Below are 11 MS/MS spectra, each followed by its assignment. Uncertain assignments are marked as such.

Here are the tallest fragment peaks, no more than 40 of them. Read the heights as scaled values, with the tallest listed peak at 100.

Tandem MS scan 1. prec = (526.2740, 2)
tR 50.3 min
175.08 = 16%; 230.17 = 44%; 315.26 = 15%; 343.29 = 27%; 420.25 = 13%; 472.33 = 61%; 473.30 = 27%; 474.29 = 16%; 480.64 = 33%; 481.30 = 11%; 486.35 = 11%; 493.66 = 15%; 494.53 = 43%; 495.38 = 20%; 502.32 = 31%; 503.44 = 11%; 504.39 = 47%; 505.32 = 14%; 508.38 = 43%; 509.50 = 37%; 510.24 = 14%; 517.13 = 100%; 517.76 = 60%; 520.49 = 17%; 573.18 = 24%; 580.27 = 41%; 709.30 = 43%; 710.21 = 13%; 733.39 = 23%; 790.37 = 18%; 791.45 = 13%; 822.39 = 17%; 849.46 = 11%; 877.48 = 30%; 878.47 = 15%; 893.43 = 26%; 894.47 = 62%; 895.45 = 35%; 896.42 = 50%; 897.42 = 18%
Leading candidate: [+229.1629]-IETC[+57.0215]GSR (high)
Formula: C39[13C]4H75N12[15N]O15S; Taxon: Homo sapiens; Stretches of unproven order: T3-C4
Annotated peaks: y1 = 175.08, a1 = 315.26, b1 = 343.29, b2 = 472.33, precursor-H2O++ = 517.13, y5 = 580.27, y6 = 709.30, y6 isotope = 710.21, b4 = 733.39, b5 = 790.37, a6 = 849.46, b6 = 877.48, b6 isotope = 878.47

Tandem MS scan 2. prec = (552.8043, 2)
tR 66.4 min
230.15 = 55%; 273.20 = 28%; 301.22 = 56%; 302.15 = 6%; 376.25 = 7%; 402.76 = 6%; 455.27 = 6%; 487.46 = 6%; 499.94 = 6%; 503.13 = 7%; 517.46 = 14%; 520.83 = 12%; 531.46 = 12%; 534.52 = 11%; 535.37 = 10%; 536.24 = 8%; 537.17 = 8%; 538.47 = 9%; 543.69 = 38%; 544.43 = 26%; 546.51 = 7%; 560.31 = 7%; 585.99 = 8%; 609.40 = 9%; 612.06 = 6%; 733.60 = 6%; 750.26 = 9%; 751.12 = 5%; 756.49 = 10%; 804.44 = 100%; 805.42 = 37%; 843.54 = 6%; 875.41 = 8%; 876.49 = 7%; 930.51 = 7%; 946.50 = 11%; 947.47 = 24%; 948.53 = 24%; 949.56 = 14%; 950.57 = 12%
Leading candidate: [+229.1629]-APGPGFSSR (moderate)
Annotated peaks: a1 = 273.20, b1 = 301.22, y8++ = 402.76, b3 = 455.27, b4-H2O = 534.52, precursor-H2O++ = 543.69, b5 = 609.40, b6 = 756.49, y8 = 804.44, y8 isotope = 805.42, b7 = 843.54, b8 = 930.51

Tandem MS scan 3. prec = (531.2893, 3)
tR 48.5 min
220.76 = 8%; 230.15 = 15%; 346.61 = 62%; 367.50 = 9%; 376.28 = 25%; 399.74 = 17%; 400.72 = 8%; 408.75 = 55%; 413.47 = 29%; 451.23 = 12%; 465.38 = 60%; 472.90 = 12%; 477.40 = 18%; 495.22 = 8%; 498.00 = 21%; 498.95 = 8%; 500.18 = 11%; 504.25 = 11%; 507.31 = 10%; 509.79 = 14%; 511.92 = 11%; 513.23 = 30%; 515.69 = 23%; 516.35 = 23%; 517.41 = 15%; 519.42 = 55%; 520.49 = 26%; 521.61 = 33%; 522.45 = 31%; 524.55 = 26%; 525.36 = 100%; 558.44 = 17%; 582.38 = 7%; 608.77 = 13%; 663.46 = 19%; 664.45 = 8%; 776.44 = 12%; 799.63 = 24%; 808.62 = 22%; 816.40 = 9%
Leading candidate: [+229.1629]-SAQM[+15.9949]LEEARRR (low); or [+229.1629]-HTNSM[+15.9949]LEGTK[+229.1629] (very low)
Annotated peaks (first sequence): y5+++ = 230.15, y6++ = 408.75, y7++ = 465.38, b3 = 516.35, precursor-H2O+++ = 525.36, y4 = 558.44, b4 = 663.46, b4 isotope = 664.45, b5 = 776.44, y6 = 816.40

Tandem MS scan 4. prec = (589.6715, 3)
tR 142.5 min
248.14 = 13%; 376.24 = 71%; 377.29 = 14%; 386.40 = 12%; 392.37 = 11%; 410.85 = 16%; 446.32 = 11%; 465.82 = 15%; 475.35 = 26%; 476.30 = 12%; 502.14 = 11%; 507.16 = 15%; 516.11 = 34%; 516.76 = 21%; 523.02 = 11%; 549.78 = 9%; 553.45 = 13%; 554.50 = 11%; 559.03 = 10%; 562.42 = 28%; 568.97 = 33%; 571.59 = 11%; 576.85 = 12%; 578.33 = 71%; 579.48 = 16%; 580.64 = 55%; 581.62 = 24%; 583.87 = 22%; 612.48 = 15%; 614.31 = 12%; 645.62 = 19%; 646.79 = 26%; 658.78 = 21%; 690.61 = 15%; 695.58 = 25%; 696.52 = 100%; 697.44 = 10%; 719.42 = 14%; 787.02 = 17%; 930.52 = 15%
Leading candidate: [+229.1629]-GVPWNFTFNVK[+229.1629] (high)
Formula: C80[13C]8H129N17[15N]2O19; Taxon: Homo sapiens; Stretches of unproven order: G1-V2, P3-W4, F8-N9
Annotated peaks: y1 = 376.24, y1 isotope = 377.29, b2 = 386.40, b5++ = 392.37, b6++ = 465.82, y2 = 475.35, b7++ = 516.11, y7++ = 549.78, b8-H2O++ = 580.64, precursor-H2O+++ = 583.87, b9++ = 646.79, b10++ = 696.52, y4-NH3 = 719.42, b6 = 930.52

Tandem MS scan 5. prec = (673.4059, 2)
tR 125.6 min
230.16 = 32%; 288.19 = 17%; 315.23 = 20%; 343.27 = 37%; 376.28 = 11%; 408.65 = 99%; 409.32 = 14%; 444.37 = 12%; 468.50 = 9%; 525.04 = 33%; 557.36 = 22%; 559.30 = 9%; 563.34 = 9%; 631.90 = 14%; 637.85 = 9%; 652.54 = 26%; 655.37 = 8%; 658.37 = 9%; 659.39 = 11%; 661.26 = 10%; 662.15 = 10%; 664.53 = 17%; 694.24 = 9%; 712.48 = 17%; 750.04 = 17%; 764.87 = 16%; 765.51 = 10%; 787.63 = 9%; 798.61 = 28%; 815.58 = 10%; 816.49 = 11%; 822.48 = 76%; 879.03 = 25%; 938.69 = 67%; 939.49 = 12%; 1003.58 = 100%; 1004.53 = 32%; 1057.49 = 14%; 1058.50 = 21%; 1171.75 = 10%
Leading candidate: [+229.1629]-LPVLYQVER (low)
Annotated peaks: a1 = 315.23, b1 = 343.27, b4 = 652.54, precursor-H2O++ = 664.53, y5 = 694.24, b5 = 815.58, y8 = 1003.58, y8 isotope = 1004.53, b8 = 1171.75

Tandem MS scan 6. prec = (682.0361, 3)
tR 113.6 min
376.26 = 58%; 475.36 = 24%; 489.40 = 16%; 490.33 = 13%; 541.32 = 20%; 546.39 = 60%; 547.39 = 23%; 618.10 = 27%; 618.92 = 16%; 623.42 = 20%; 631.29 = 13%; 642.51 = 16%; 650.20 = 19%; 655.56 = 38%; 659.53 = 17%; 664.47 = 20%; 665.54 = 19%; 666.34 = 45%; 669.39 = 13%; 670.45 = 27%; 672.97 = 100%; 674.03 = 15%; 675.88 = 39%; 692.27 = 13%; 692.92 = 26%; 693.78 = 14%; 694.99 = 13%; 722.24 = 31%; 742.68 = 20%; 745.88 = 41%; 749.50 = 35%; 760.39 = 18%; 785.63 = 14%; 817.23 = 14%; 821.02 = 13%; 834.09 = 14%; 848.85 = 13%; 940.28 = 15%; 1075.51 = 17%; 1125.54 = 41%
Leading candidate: no reliable match

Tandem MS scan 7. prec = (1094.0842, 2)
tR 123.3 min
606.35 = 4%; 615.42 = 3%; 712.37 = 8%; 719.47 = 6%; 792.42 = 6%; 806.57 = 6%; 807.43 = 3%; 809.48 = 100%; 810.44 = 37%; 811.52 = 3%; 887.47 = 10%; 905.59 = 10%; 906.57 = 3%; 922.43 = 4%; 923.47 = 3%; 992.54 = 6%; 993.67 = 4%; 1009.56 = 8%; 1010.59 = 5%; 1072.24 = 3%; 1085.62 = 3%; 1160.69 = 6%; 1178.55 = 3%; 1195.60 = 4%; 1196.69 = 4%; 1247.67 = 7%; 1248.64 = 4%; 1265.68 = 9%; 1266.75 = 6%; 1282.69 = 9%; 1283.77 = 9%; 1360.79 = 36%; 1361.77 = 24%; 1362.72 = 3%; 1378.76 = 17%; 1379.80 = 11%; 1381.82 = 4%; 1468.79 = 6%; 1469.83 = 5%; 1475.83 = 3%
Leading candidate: [+229.1629]-STTSLSVSWSIPPPQQSR (very high)
Formula: C93[13C]4H156N25[15N]O31; Taxon: Homo sapiens; Stretches of unproven order: S1-S4, P14-R18
Annotated peaks: b4 = 606.35, y5 = 615.42, y6 = 712.37, b5 = 719.47, y7-NH3 = 792.42, b6 = 806.57, b6 isotope = 807.43, y7 = 809.48, y7 isotope = 810.44, b7-H2O = 887.47, b7 = 905.59, b7 isotope = 906.57, y8 = 922.43, y9 = 1009.56, y9 isotope = 1010.59, b9-H2O = 1160.69, y10 = 1195.60, b10-H2O = 1247.67, b10-H2O isotope = 1248.64, b10 = 1265.68, b10 isotope = 1266.75, y11 = 1282.69, y11 isotope = 1283.77, b11-H2O = 1360.79, b11-H2O isotope = 1361.77, b11 = 1378.76, b11 isotope = 1379.80, y12 = 1381.82, y13 = 1468.79, y13 isotope = 1469.83, b12 = 1475.83

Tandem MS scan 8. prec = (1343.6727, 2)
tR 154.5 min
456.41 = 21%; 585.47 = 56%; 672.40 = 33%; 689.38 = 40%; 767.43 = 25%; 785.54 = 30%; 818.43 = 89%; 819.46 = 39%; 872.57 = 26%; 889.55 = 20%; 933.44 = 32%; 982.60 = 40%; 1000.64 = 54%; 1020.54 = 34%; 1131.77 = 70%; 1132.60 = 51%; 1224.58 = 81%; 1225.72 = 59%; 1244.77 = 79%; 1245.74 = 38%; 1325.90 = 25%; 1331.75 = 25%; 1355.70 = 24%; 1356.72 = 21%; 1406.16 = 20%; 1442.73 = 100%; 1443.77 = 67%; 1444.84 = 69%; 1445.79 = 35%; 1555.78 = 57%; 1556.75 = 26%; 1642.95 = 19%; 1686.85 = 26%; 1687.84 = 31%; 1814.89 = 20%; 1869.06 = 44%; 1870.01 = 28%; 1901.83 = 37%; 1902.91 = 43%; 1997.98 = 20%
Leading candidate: [+229.1629]-LIESLSQMLSMGFSDEGGWLTR (very high)
Formula: C115[13C]4H189N28[15N]O37S2; Taxon: Homo sapiens; Stretches of unproven order: L1-I2, G12-F13, G17-R22
Annotated peaks: b2 = 456.41, b3 = 585.47, b4 = 672.40, y6 = 689.38, b5-H2O = 767.43, b5 = 785.54, y7 = 818.43, y7 isotope = 819.46, b6 = 872.57, y8 = 933.44, b7-H2O = 982.60, b7 = 1000.64, y9 = 1020.54, b8 = 1131.77, b8 isotope = 1132.60, y11 = 1224.58, y11 isotope = 1225.72, b9 = 1244.77, b9 isotope = 1245.74, b10 = 1331.75, y12 = 1355.70, y12 isotope = 1356.72, y13 = 1442.73, y13 isotope = 1443.77, b11-H2O = 1444.84, b11-H2O isotope = 1445.79, y14 = 1555.78, y14 isotope = 1556.75, y15 = 1686.85, y15 isotope = 1687.84, y16 = 1814.89, b15 = 1869.06, b15 isotope = 1870.01, y17 = 1901.83, y17 isotope = 1902.91, b16 = 1997.98

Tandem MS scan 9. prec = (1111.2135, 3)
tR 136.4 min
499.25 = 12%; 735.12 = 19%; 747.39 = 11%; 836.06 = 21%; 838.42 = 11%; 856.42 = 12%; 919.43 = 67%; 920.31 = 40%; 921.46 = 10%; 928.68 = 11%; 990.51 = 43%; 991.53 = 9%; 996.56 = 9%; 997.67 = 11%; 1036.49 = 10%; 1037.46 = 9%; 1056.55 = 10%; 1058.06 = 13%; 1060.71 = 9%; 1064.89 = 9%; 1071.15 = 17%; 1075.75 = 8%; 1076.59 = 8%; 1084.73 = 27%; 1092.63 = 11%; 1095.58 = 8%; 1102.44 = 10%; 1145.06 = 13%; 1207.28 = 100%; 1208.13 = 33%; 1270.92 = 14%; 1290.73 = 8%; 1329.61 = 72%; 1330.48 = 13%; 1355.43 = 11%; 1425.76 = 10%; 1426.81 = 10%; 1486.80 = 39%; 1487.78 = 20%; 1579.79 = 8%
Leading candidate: [+229.1629]-AEVM[+15.9949]APDVEVSLPSVETDVQAPGSM[+15.9949]LDGAR (low)
Annotated peaks: b5 = 747.39, b14++ = 836.06, y9 = 919.43, y9 isotope = 920.31, y10 = 990.51, y10 isotope = 991.53, b18++ = 1058.06, b21++ = 1207.28, b12 = 1486.80, b12 isotope = 1487.78

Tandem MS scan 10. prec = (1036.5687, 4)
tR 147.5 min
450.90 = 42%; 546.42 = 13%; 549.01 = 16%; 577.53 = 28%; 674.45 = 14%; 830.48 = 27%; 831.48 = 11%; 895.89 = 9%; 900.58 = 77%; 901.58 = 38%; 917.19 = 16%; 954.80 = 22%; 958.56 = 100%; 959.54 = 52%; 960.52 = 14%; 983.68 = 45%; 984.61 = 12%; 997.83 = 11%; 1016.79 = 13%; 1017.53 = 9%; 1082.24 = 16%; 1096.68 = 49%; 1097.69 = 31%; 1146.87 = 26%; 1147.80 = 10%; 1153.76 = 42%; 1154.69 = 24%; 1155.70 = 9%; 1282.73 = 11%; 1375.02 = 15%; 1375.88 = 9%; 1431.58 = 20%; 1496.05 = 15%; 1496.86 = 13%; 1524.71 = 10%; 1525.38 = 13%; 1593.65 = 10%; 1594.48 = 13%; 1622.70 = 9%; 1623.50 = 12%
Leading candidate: [+229.1629]-ATDLSIQPPSADLEVQAVQVDVELLEGPVPEGAGLK[+229.1629] (high)
Formula: C178[13C]8H306N42[15N]2O61; Taxon: Homo sapiens; Stretches of unproven order: A1-I6, P8-A17, V18-V20, D21-L24, P28-V29, P30-E31, G32-A33, G34-K36
Annotated peaks: y7++ = 450.90, y3 = 546.42, y9++ = 549.01, y10++ = 577.53, y5 = 674.45, b6 = 830.48, b6 isotope = 831.48, y7 = 900.58, y7 isotope = 901.58, b7 = 958.56, b7 isotope = 959.54, b17++ = 983.68, y9 = 1096.68, y9 isotope = 1097.69, b20++ = 1146.87, y10 = 1153.76, y10 isotope = 1154.69, y11 = 1282.73, b24++ = 1375.02, b25++ = 1431.58, b26++ = 1496.05, b27++ = 1524.71, y29++ = 1593.65, b29++ = 1622.70

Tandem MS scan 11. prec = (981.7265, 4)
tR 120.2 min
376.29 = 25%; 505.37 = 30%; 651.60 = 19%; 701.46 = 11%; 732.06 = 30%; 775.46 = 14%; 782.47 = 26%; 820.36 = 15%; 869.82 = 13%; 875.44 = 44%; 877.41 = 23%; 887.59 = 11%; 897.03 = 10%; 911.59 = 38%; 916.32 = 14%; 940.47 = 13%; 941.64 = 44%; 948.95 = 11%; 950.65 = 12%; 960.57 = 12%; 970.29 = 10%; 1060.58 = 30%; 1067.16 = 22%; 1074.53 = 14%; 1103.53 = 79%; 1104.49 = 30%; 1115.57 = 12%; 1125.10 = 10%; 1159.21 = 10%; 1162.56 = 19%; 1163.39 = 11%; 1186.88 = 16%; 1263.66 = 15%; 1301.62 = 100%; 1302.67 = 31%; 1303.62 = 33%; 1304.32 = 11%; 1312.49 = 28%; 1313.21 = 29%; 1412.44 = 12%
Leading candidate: [+229.1629]-GPASDYGPEPTPPGPAAPAGTDTTSQLSYENYEK[+229.1629] (high)
Formula: C167[13C]8H261N39[15N]2O61; Taxon: Homo sapiens; Stretches of unproven order: G1-Y6, P8-E9, P10-T11, P13-G14, P15-A17, P18-S28, N31-Y32
Annotated peaks: y1 = 376.29, y2 = 505.37, y4 = 782.47, b6 = 820.36, b7 = 877.41, b17-H2O++ = 887.59, y5 = 911.59, y17++ = 1067.16, y6 = 1074.53, b9 = 1103.53, b9 isotope = 1104.49, y20++ = 1186.88, y22++ = 1263.66, b11 = 1301.62, b11 isotope = 1302.67, y23++ = 1312.49

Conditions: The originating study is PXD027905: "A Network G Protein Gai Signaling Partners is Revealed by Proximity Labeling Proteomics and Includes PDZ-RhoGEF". Sample: Homo sapiens. Peptides were generated by digestion with trypsin. MS instrument: Orbitrap Fusion | fragmentation: CID. Fragment m/z values are accurate only to about 0.5.